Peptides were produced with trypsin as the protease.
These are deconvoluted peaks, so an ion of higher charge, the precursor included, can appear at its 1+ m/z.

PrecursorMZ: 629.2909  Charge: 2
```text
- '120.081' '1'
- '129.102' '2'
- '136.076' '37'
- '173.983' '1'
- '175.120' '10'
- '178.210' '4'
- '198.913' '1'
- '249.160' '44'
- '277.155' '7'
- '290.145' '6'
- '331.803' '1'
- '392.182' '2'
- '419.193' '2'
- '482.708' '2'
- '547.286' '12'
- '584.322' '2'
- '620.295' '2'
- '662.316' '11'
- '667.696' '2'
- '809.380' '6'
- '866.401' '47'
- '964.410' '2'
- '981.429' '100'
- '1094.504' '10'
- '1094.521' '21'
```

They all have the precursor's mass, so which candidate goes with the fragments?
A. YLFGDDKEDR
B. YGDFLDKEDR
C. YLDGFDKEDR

C fits best.

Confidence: very high
Fragment ions: Imm-F at 120.081, Imm-Y at 136.076, y1 at 175.120, a2 at 249.160, b2 at 277.155, y2 at 290.145, b3 at 392.182, y3 at 419.193, y8-NH3^2 at 482.708, y4 at 547.286, prec-H2O^2 at 620.295, y5 at 662.316, y6 at 809.380, y7 at 866.401, y8-NH3 at 964.410, y8 at 981.429, y9 at 1094.504